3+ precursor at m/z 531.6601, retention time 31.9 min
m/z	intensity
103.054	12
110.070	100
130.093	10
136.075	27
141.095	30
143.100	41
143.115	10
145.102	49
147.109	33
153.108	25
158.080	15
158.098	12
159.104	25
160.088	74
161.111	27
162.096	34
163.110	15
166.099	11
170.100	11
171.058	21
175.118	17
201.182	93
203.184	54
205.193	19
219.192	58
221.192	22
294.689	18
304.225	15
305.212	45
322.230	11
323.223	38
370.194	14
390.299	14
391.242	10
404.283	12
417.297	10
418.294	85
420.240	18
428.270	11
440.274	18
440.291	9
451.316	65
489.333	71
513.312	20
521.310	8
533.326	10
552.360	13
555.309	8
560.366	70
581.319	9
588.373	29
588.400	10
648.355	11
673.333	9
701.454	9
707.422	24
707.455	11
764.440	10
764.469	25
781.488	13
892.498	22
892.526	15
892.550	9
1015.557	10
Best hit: [+304.2054]-LAAFGQLHK[+304.2054]
Match confidence: confident
Not ruled out: n/a
Mods: an iTRAQ 8-plex tag on the N-terminus and an iTRAQ 8-plex tag on K9
Molecular formula: C60[13C]14H121N19[15N]2O17
Calculated mass: 1591.9660 Da
Precursor error: -4.7 ppm
Share of listed intensity explained: 34%
Bond coverage: 8 of 8
From protein: Interleukin enhancer-binding factor 3 (Ilf3, Q9Z1X4)
Location: 324-332
Species: Mus musculus
Neutral mass: 1591.958 Da
Peak identities: 110.07 -> immonium H, 294.69 -> y2++, 305.21 -> intact tag, 390.30 -> a1, 418.29 -> b1, 451.32 -> y1, 489.33 -> b2, 560.37 -> b3, 588.37 -> y2, 701.45 -> y3, 707.42 -> b4, 764.47 -> b5, 892.53 -> b6

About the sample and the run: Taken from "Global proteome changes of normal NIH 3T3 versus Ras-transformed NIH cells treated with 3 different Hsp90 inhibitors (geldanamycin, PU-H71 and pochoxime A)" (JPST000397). This sample is of Mus musculus origin. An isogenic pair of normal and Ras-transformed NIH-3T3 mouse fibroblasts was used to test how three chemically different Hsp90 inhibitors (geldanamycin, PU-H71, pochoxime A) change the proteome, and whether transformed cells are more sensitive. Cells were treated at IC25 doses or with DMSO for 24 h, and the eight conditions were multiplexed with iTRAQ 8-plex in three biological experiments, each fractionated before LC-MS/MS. Conditions of this sample: material: cultured fibroblast cells; time: 24 h treatment; medium: DMEM with 10% fetal bovine serum; mixed in run: normal NIH-3T3 and Ras-transformed NIH-3T3 cells treated with vehicle (DMSO), geldanamycin, PU-H71 or pochoxime A. The sample was digested using trypsin. MS/MS acquired on TripleTOF 5600.